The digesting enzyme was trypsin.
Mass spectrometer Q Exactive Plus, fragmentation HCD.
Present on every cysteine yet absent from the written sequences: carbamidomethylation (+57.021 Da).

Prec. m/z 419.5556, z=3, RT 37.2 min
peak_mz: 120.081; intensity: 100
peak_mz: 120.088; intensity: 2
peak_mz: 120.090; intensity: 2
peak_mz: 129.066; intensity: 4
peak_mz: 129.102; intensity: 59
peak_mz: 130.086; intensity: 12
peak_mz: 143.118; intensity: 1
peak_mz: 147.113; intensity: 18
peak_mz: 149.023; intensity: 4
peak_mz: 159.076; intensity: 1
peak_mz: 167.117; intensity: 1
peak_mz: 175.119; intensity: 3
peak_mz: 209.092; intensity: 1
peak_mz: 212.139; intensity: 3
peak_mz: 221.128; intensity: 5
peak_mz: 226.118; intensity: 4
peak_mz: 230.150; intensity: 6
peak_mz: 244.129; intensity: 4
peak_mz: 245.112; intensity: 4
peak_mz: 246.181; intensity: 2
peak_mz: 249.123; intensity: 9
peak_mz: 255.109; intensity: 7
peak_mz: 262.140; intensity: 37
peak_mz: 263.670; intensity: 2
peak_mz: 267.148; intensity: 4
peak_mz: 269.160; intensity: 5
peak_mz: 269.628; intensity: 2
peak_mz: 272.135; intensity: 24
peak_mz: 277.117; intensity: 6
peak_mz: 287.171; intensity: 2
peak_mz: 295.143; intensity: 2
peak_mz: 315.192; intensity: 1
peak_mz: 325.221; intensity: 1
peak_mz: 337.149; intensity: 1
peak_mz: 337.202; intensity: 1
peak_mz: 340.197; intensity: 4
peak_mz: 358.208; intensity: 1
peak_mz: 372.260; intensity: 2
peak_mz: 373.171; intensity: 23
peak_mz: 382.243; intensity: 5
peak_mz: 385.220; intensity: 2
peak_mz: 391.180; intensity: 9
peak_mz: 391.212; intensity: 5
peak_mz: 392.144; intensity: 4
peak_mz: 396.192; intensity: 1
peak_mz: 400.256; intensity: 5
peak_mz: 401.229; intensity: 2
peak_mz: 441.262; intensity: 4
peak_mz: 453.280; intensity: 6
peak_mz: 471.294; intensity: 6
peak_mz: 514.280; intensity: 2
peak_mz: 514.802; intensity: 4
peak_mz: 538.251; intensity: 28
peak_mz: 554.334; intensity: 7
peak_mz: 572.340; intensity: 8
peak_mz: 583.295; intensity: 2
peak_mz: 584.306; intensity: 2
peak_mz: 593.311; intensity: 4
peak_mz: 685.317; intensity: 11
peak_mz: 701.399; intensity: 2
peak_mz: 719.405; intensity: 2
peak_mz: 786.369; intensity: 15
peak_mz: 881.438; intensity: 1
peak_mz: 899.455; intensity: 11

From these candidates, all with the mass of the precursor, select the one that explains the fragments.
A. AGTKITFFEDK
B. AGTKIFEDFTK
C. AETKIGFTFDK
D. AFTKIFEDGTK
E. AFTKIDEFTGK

AGTKITFFEDK (A).

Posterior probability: 0.99
What each peak is:
m/z 120.08: immonium F
m/z 129.07: b2
m/z 129.10: y1-18
m/z 130.09: y1-17
m/z 147.11: y1
m/z 159.08: int(GT)
m/z 212.14: int(TK-18)
m/z 221.13: int(TF-28)
m/z 230.15: int(TK)
m/z 244.13: y2-18
m/z 245.11: y2-17
m/z 249.12: int(TF)
m/z 262.14: y2
m/z 267.15: int(FF-28)
m/z 269.16: int(GTK-18)
m/z 269.63: y4^2
m/z 277.12: int(FE)
m/z 287.17: int(GTK)
m/z 295.14: int(FF)
m/z 340.20: b4-18
m/z 358.21: b4
m/z 373.17: y3-18
m/z 391.18: y3
m/z 392.14: int(FED)
m/z 396.19: int(TFF)
m/z 400.26: int(GTKI)
m/z 453.28: b5-18
m/z 471.29: b5
m/z 514.28: y8^2
m/z 538.25: y4
m/z 554.33: b6-18
m/z 572.34: b6
m/z 584.31: y10-18^2
m/z 593.31: y10^2
m/z 685.32: y5
m/z 701.40: b7-18
m/z 719.41: b7
m/z 786.37: y6
m/z 881.44: y7-18
m/z 899.46: y7